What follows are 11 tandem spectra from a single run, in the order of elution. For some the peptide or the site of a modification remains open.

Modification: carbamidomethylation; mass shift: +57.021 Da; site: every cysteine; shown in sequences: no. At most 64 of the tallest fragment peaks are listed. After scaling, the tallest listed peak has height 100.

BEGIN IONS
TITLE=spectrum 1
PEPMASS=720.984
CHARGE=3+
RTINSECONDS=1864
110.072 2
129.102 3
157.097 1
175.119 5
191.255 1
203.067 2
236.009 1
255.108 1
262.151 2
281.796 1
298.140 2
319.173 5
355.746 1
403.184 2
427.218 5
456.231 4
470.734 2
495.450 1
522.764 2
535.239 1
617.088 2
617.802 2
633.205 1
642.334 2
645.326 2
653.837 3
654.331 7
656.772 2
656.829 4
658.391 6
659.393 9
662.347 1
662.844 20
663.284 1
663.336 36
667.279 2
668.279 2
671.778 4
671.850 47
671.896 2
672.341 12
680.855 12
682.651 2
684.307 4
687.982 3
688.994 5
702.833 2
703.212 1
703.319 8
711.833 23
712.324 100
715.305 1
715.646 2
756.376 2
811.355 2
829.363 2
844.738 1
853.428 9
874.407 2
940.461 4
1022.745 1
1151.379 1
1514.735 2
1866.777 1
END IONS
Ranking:
1. DSLSTHTSPS(+79.97)QSPNSVHGSR (fair, 70%)
2. DSLSTHTS(+79.97)PSQSPNSVHGSR (speculative, 25%)
Source protein: Rabenosyn-5 (Rbsn, Q80Y56)
Identified fragments, assuming the first:
- immonium H, 110.072
- y1, 175.119
- b2, 203.067
- y2, 262.151
- b3-H2O, 298.140
- y3, 319.173
- b4, 403.184
- y8^2, 427.218
- y4, 456.231
- y9^2, 470.734
- y12-H3PO4^2, 617.802
- y6, 642.334
- y14-H3PO4^2, 711.833
- parent-NH3^3, 715.305
- parent-NH3^3+i, 715.646
- y7, 756.376
- b8-H2O, 811.355
- b8, 829.363
- y8, 853.428
- y17-H3PO4^2, 874.407
- y9, 940.461

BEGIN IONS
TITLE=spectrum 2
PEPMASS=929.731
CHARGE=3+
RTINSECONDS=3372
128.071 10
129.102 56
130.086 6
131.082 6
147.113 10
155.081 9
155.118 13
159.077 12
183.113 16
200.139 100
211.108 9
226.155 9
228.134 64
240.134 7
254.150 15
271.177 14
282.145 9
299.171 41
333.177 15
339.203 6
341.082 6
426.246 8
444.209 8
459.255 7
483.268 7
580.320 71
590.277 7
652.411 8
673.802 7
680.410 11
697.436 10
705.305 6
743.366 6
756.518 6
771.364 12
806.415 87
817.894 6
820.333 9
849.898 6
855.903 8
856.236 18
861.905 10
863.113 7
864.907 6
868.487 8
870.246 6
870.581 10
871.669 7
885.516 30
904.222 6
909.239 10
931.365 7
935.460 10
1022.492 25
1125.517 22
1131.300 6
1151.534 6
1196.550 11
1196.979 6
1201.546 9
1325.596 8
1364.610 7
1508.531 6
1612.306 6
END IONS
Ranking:
1. SAEPTREPGAEAESGS(+79.97)ESEPEPGPGPR (tentative, 55%)
2. SAEPTREPGAEAES(+79.97)GSESEPEPGPGPR (tentative, 45%)
Source protein: Protein unc-119 homolog A (Unc119, Q9Z2R6)
Identified fragments, assuming the first:
- a2, 131.082
- b2, 159.077
- y4, 426.246
- y5, 483.268
- y6, 580.320
- a7, 743.366
- b7, 771.364
- y8, 806.415
- y9, 935.460
- y10, 1022.492
- b11, 1125.517
- y11, 1151.534
- b12, 1196.550
- y24-H3PO4^2, 1201.546
- b13, 1325.596
- y14-H3PO4, 1364.610

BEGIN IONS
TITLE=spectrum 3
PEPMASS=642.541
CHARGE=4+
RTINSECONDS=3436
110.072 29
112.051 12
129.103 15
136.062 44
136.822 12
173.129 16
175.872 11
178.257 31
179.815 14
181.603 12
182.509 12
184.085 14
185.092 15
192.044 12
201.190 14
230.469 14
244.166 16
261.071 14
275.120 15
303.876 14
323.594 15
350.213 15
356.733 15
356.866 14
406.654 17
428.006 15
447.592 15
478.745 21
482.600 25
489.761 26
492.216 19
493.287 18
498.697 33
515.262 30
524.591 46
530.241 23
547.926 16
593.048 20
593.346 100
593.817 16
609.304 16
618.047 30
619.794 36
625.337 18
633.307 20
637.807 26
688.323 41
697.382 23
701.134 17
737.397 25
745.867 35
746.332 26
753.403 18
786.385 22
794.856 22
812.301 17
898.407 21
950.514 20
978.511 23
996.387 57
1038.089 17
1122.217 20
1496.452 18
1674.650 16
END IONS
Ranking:
1. RHS(+79.97)ASNLHALAHPVPSPGSCS(+79.97)PK (tentative, 40%)
2. RHSAS(+79.97)NLHALAHPVPSPGSCS(+79.97)PK (speculative, 35%)
3. RHS(+79.97)ASNLHALAHPVPSPGS(+79.97)CSPK (speculative, 10%)
4. RHSAS(+79.97)NLHALAHPVPSPGS(+79.97)CSPK (speculative, 5%)
Source protein: mRNA decay activator protein ZFP36L2 (Zfp36l2, P23949)
Identified fragments, assuming the first:
- immonium H, 110.072
- y1-H2O, 129.103
- y2, 244.166
- y7^2, 406.654
- b9-H3PO4^2, 478.745
- b8^2, 492.216
- y9^2, 498.697
- b14^3, 524.591
- parent-H3PO4^4, 618.047
- b11^2, 619.794
- b12^2, 688.323
- b14-H3PO4^2, 737.397
- b14^2, 786.385
- y7, 812.301
- y9-H3PO4, 898.407
- y9, 996.387

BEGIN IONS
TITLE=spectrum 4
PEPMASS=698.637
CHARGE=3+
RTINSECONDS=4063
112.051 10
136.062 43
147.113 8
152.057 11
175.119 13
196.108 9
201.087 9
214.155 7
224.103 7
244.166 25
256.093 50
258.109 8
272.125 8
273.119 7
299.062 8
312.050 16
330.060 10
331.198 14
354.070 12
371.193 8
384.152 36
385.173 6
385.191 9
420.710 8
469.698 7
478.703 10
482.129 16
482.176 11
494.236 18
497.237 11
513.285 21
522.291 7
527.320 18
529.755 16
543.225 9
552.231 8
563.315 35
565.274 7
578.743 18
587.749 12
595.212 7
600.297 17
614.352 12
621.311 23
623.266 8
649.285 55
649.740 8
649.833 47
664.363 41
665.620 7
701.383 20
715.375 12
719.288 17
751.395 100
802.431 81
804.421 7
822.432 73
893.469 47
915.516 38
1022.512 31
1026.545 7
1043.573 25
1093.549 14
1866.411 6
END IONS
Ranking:
1. GTS(+79.97)RPGT(+79.97)PSAEAASTSSTLR (tentative, 50%)
2. GT(+79.97)SRPGT(+79.97)PSAEAASTSSTLR (tentative, 40%)
Source protein: General transcription factor IIF subunit 1 (Gtf2f1, Q3THK3)
Identified fragments, assuming the first:
- y1, 175.119
- internal AEA, 272.125
- internal PSAE, 385.173
- b4, 482.176
- b11-H3PO4^2, 552.231
- y5, 563.315
- b12-H3PO4^2, 587.749
- b13-H3PO4^2, 623.266
- y6, 664.363
- b7-H3PO4, 719.288
- y7, 751.395
- y8-H2O, 804.421
- y8, 822.432
- y9, 893.469
- y10, 1022.512
- y11, 1093.549

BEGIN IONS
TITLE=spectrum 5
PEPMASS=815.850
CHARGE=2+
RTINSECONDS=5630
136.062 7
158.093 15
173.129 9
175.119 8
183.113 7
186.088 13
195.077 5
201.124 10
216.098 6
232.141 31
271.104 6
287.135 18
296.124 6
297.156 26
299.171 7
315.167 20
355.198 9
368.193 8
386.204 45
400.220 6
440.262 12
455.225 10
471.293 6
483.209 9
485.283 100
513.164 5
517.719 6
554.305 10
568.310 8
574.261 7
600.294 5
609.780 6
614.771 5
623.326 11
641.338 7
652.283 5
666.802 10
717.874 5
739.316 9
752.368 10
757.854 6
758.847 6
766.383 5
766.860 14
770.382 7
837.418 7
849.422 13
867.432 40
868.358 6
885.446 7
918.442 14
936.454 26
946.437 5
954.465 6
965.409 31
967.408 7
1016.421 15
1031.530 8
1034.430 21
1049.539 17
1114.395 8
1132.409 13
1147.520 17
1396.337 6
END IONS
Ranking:
1. VTNAIS(+79.97)PESS(+79.97)PGVGR (firm, 99%)
Theoretical neutral mass: 1629.6801 Da
Bond coverage: 11 of 14
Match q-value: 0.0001
Source protein: Pericentriolar material 1 protein (Pcm1, Q9R0L6)
Identified fragments:
- y1-NH3, 158.093
- a2, 173.129
- y1, 175.119
- b2-H2O, 183.113
- internal NA, 186.088
- b2, 201.124
- internal TN, 216.098
- y2, 232.141
- internal TNA, 287.135
- b3-H2O, 297.156
- internal NAI, 299.171
- b3, 315.167
- b4-H2O, 368.193
- b4, 386.204
- internal TNAI, 400.220
- y9^2, 483.209
- y5, 485.283
- y10-H3PO4^2, 517.719
- y6-H3PO4, 554.305
- b6-H3PO4, 568.310
- y11-H3PO4^2, 574.261
- y12-H3PO4^2, 609.780
- y7-H3PO4, 641.338
- y6, 652.283
- y13-H3PO4^2, 666.802
- y7, 739.316
- parent-H3PO4^2, 766.860
- y8-H3PO4, 770.382
- y9-H3PO4, 867.432
- y8, 868.358
- y9, 965.409
- y10-H3PO4, 1034.430
- y10-H2O, 1114.395
- y10, 1132.409
- y11-H3PO4, 1147.520

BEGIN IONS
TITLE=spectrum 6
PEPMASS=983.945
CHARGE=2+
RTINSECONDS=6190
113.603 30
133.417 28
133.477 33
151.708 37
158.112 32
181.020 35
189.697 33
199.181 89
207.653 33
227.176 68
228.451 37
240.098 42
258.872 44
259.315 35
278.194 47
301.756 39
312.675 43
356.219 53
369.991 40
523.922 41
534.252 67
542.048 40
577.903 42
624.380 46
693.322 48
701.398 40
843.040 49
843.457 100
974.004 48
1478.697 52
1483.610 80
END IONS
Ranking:
1. IIEQPECSS(+79.97)PVIETER (fair, 70%)
2. IIEQPECS(+79.97)SPVIETER (speculative, 20%)
Source protein: AP-4 complex subunit epsilon-1 (Ap4e1, Q80V94)
Identified fragments, assuming the first:
- a2, 199.181
- b2, 227.176
- b3, 356.219
- y4, 534.252
- y12-H3PO4^2, 693.322
- y7, 843.457
- y12, 1483.610

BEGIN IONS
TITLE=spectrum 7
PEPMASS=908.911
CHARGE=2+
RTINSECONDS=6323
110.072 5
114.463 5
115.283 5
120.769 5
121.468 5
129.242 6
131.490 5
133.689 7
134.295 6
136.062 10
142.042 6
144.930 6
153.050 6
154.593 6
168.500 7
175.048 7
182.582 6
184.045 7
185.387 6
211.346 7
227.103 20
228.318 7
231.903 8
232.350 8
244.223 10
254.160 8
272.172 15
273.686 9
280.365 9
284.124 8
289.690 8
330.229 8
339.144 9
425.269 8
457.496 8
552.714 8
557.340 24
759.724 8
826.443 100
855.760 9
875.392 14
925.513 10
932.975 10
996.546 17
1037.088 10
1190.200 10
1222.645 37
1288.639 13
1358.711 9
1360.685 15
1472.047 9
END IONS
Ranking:
1. GPEGSS(+79.97)PEAVPGDATIPR (fair, 75%)
2. GPEGS(+79.97)SPEAVPGDATIPR (speculative, 15%)
Source protein: Polyamine-modulated factor 1 (Pmf1, Q9CPV5)
Identified fragments, assuming the first:
- y2-H2O, 254.160
- y2, 272.172
- b3, 284.124
- y5, 557.340
- y8, 826.443
- y9, 925.513
- y10, 996.546
- y12, 1222.645

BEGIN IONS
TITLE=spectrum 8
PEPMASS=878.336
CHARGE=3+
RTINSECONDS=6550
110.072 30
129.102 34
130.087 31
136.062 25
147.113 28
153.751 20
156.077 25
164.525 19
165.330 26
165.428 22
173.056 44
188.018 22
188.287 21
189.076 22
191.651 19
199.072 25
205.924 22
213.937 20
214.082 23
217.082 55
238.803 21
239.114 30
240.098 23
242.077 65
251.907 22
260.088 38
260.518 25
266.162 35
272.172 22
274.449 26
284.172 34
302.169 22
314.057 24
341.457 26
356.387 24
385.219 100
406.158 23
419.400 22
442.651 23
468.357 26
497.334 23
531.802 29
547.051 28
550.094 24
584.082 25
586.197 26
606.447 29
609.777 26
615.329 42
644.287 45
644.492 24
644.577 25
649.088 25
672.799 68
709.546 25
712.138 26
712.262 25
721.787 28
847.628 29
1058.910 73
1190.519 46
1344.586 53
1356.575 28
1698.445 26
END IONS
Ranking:
1. DGSEQTDEEAEGPFS(+79.97)DDEMVTHK (good, 90%)
Theoretical neutral mass: 2631.9796 Da
Bond coverage: 8 of 22
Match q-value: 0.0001
Source protein: Receptor expression-enhancing protein 3 (Reep3, Q99KK1)
Identified fragments:
- immonium H, 110.072
- y1-H2O, 129.102
- y1-NH3, 130.087
- y1, 147.113
- b2, 173.056
- b3-H2O, 242.077
- b3, 260.088
- y2-H2O, 266.162
- y2, 284.172
- y3, 385.219
- y5, 615.329
- y11-H3PO4^2, 644.287
- y12-H3PO4^2, 672.799
- y12^2, 721.787
- y18^2, 1058.910
- y10-H3PO4, 1190.519
- y12-H3PO4, 1344.586

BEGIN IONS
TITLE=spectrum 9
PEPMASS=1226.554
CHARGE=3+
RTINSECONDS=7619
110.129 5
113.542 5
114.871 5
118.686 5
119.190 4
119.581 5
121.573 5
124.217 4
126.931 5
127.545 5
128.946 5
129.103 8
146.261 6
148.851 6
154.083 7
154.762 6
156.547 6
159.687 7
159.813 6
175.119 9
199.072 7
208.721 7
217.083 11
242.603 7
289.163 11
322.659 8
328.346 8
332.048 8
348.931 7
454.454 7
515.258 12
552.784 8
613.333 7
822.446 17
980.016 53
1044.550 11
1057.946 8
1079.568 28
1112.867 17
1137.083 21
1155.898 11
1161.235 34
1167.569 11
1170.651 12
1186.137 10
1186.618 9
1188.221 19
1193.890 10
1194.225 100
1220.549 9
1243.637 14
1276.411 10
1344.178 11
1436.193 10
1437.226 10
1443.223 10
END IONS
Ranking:
1. KS(+79.97)PSSES(+79.97)EAENVDAQPQSTVRPEEIPPIPENR (speculative, 25%)
2. KS(+79.97)PSS(+79.97)ESEAENVDAQPQSTVRPEEIPPIPENR (speculative, 25%)
3. KS(+79.97)PS(+79.97)SESEAENVDAQPQSTVRPEEIPPIPENR (speculative, 20%)
4. KSPS(+79.97)SES(+79.97)EAENVDAQPQSTVRPEEIPPIPENR (speculative, 5%)
Identified fragments, assuming the first:
- y1, 175.119
- y2, 289.163
- y4, 515.258
- y7, 822.446
- y17^2, 980.016
- y19^2, 1079.568
- y20^2, 1137.083
- y21^2, 1186.618
- parent-H3PO4^3, 1193.890
- parent-H2O^3, 1220.549
- y22^2, 1243.637

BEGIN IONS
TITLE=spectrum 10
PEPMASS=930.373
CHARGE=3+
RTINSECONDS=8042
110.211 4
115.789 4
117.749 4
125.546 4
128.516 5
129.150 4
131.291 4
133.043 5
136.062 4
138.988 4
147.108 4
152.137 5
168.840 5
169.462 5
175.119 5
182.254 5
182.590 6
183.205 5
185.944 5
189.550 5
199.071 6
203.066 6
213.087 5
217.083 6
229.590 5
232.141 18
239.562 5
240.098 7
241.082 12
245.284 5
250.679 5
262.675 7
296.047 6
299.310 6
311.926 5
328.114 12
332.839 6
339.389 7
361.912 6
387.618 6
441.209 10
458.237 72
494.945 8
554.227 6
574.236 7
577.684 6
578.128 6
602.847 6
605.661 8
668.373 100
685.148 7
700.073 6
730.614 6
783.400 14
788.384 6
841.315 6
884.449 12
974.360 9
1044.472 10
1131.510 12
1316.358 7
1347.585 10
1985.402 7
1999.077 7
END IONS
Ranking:
1. ESEEVS(+79.97)DSELEQTDSCTDPLPEGR (tentative, 55%)
2. ESEEVSDS(+79.97)ELEQTDSCTDPLPEGR (tentative, 40%)
Source protein: Poly(A)-specific ribonuclease PARN (Parn, Q8VDG3)
Identified fragments, assuming the first:
- immonium C(cam), 133.043
- y1, 175.119
- b2-H2O, 199.071
- internal DS, 203.066
- internal DP, 213.087
- b2, 217.083
- y2, 232.141
- b3-H2O, 328.114
- y4-NH3, 441.209
- y4, 458.237
- b5, 574.236
- y6, 668.373
- y7, 783.400
- y8, 884.449
- b9-H3PO4, 974.360
- y9, 1044.472
- y10, 1131.510
- y12, 1347.585

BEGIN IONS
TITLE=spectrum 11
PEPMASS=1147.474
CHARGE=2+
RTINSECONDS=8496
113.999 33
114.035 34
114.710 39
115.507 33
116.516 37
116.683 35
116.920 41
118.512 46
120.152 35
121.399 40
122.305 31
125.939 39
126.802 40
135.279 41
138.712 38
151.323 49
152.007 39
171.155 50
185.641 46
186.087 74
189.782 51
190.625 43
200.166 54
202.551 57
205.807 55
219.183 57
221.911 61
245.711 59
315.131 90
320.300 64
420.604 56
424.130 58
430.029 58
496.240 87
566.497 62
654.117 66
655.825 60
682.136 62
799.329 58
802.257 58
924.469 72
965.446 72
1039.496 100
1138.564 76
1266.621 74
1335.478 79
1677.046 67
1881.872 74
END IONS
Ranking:
1. GQESS(+79.97)SDQEQVDVESIDFSK (speculative, 35%)
2. GQESSS(+79.97)DQEQVDVESIDFSK (speculative, 30%)
3. GQES(+79.97)SSDQEQVDVESIDFSK (speculative, 25%)
Source protein: Chromosome alignment-maintaining phosphoprotein 1 (Champ1, Q8K327)
Identified fragments, assuming the first:
- b2, 186.087
- b3, 315.131
- y4, 496.240
- y8, 924.469
- y9, 1039.496
- y10, 1138.564
- y11, 1266.621

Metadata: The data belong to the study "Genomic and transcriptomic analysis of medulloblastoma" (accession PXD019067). organism=Mus musculus. The sample: material: cerebellar neural progenitor cells (primary culture); extract: phosphopeptides. Proteolytic enzyme: trypsin. Spectrometer: LTQ Orbitrap Elite.